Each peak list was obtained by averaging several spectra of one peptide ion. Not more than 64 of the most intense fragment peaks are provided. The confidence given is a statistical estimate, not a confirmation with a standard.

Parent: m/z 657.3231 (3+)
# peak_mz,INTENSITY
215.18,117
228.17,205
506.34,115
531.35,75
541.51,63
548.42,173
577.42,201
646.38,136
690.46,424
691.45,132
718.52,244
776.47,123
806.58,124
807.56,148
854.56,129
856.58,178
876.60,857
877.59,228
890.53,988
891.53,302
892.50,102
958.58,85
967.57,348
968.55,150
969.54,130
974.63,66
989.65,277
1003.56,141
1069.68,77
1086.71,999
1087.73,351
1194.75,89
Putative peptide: PGHVDALYNLGGLNMDAGR (0.90)
Modifications: none
Chemical formula: C84H132N26O27S
Calculated mass: 1968.9476 Da
Intensity explained: 43%
Bonds covered: 6 of 18
Order not shown by the fragments: P1-D5, Y8-N9, L13-R19
Assigned peaks:
215.18: y(2)-NH3
506.34: b(5)
531.35: y(5)-H2O
577.42: b(6)
646.38: y(6)-NH3
690.46: b(7)
691.45: b(7) isotope
776.47: y(7)
890.53: y(9)
891.53: y(9) isotope
967.57: b(9)
968.55: b(9) isotope
1003.56: y(10)
1194.75: b(12)

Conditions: The biological material was derived from Zea mays. Fragmentation was done with HCD. Low-resolution MS/MS; allow 0.5 m/z on fragment masses.